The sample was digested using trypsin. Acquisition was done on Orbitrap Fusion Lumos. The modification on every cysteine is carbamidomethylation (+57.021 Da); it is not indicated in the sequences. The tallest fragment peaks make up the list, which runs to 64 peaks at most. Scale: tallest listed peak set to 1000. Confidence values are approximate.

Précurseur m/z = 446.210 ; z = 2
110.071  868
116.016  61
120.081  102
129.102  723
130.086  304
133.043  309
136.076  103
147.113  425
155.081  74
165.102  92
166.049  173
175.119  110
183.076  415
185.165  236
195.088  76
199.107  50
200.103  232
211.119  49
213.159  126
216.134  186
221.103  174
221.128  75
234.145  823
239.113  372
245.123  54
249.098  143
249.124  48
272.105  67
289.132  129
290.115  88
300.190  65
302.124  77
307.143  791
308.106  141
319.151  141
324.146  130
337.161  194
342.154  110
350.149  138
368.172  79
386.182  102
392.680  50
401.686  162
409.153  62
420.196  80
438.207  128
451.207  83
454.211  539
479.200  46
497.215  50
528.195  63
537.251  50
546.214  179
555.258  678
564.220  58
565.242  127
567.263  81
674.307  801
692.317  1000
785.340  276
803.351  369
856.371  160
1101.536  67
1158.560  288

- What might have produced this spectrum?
  AQHTFCK (prob. 0.99)

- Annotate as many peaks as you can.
  692.32 (y5), 110.07 (Imm-H), 674.31 (y5-H2O), 307.14 (y2), 129.10 (y1-H2O), 555.26 (y4), 454.21 (y3), 147.11 (y1), 183.08 (b2-NH3), 239.11 (int HT), 803.35 (y6-NH3), 133.04 (Imm-C(cam)), 130.09 (y1-NH3), 200.10 (b2), 337.16 (b3), 546.21 (int HTFC), 221.10 (int HT-H2O), 401.69 (y6-H2O++), 308.11 (int FC), 319.15 (b3-H2O), 289.13 (y2-H2O), 438.21 (b4), 386.18 (int HTF), 120.08 (Imm-F), 290.12 (y2-NH3), 567.26 (b5-H2O), 420.20 (b4-H2O), 368.17 (int HTF-H2O), 221.13 (int TF-CO), 409.15 (int TFC), 537.25 (y4-H2O), 211.12 (int HT-CO), 249.12 (int TF)

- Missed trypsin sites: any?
  No missed sites.

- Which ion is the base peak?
  Peak m/z 692.317 -> y5: the last 5 residues (HTFCK), charge 1+.

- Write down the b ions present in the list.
  b2, b3 and b4.